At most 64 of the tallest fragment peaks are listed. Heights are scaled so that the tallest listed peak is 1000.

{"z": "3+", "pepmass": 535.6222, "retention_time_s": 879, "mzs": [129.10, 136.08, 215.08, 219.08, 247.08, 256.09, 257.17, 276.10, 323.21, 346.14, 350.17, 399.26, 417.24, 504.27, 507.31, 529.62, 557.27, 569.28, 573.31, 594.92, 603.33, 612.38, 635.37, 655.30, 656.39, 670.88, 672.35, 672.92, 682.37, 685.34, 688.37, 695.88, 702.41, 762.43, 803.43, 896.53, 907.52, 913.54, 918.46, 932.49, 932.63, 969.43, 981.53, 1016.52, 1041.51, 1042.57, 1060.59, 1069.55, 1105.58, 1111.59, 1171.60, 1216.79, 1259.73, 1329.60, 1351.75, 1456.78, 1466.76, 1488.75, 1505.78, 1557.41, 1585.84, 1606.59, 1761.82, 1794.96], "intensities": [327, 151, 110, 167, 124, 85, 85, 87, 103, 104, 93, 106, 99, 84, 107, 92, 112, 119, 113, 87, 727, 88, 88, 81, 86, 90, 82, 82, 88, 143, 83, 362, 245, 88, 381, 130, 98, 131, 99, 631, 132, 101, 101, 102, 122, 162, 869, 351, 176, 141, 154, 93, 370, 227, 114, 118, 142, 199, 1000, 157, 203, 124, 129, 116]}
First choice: VDMAKKETVWRLE
Probability correct: 99%
Theoretical neutral mass: 1603.8392 Da
Mass error: +3.5 ppm
Share of listed intensity explained: 47%
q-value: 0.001
Protein match: HLA class II histocompatibility antigen, DR alpha chain (HLA-DRA, P01903)
Species: Homo sapiens
Observed mass: 1603.845 Da
Stretches of unproven order: A4-K5, R11-E13
Marked peaks:
417.24 y3
603.33 y4
702.41 y5
803.43 y6
932.49 y7
1060.59 y8
1259.73 y10
695.88 y11^2
1505.78 y12
346.14 b3
1042.57 y8-H2O
1488.75 y12-NH3
1171.60 b10-NH3
529.62 parent-H2O^3

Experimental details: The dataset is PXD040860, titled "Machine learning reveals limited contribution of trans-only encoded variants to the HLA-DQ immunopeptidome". Source species: Homo sapiens. The sample: run type: fraction series; strain: IHW09023; material: HLA-homozygous B lymphoblastoid cells; medium: RPMI with 15% fetal bovine serum and sodium pyruvate; extract: HLA-DQ-bound peptides (SPVL3 antibody affinity eluate); fraction: RP-HPLC fraction 21. Digestion: none; peptides measured without protease treatment. Spectra from TripleTOF 5600.